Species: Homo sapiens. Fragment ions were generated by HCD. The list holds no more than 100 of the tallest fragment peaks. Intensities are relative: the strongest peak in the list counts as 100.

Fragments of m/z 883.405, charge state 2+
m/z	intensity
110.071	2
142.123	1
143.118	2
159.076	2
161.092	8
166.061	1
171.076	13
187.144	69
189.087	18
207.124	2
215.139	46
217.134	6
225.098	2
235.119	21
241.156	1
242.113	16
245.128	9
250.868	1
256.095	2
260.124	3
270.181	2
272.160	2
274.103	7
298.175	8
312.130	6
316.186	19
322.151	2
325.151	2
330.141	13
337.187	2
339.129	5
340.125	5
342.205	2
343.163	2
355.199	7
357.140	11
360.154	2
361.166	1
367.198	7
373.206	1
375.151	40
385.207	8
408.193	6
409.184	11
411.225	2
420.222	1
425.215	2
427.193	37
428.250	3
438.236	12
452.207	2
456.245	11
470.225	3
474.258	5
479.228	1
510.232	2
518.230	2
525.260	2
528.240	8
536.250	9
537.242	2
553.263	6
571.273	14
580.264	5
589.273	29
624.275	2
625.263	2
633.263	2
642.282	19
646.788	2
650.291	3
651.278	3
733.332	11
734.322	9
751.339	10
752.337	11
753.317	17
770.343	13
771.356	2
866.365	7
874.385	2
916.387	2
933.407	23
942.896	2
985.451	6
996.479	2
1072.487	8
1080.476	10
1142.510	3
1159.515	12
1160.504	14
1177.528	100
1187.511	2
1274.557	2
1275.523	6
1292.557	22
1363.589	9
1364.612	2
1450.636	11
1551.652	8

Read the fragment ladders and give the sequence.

The precursor ion at m/z 883.405 carries charge 2+, so its neutral mass is 1764.795 Da.

y series, read from the C-terminus, beginning at water plus a proton (19.018):
y(n) 330.141: +311.123 = a gap, left open
y(n) 427.193: +97.052 = P
y(n) 528.240: +101.047 = T
y(n) 642.282: +114.042 = N
y(n) 770.343: +128.061 = Q
y(n) 933.407: +163.064 = Y
y(n) 1080.476: +147.069 = F
y(n) 1177.528: +97.052 = P
y(n) 1292.557: +115.029 = D
y(n) 1363.589: +71.032 = A
y(n) 1450.636: +87.047 = S
MH+ minus the last y ion: 315.17 = a gap, left open

b series, read from the N-terminus, beginning at a proton (1.007):
b2 215.139: +214.132 = tentatively L/I + T, order unknown
b3 316.186: +101.047 = T
b5 474.258: +158.072 = tentatively A + S, or G + T, order unknown
b(n) 996.479: +522.221 = a gap, left open

These singly charged ions give only part of the sequence: <214.132>TSADPFYQNTP<311.123>.

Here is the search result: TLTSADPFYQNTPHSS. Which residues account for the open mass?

Gap 214.132 -> TL (214.132)
Gap 311.123 -> HSS (311.123)
The whole peptide comes to 1764.795 Da, against 1764.795 measured.

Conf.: 99%
Fragment assignments: y3 at 330.141, y4 at 427.193, y5 at 528.240, y6 at 642.282, y7 at 770.343, y8 at 933.407, y9 at 1080.476, y10 at 1177.528, y11 at 1292.557, y11^2+ at 646.788, y12 at 1363.589, y13 at 1450.636, y14 at 1551.652, b2 at 215.139, b3 at 316.186, b5 at 474.258, b9 at 996.479, y3-H2O at 312.130, y4-H2O at 409.184, y5-H2O at 510.232, y6-H2O at 624.275, y6-NH3 at 625.263, y7-H2O at 752.337, y7-NH3 at 753.317, y8-NH3 at 916.387, y10-H2O at 1159.515, y10-NH3 at 1160.504, y10-H2O^2+ at 580.264, y11-H2O at 1274.557, y11-NH3 at 1275.523, b3-H2O at 298.175, b4-H2O at 385.207, b5-H2O at 456.245, b6-H2O at 571.273, a2 at 187.144, internal-SA at 159.076, internal-TS-CO at 161.092, internal-TS-H2O at 171.076, internal-TS at 189.087, internal-PH-CO at 207.124, internal-PF-CO at 217.134, internal-HS at 225.098, internal-PH at 235.119, internal-TSA-H2O at 242.113, internal-PF at 245.128, internal-SAD-H2O at 256.095, internal-TSA at 260.124, internal-SAD at 274.103, internal-PHS at 322.151, internal-DPF at 360.154, internal-LTSA at 373.206, internal-TSAD at 375.151, internal-PFY at 408.193, internal-PFYQ at 536.250, internal-PFYQN at 650.291, internal-PFYQNT at 751.339, immonium H at 110.071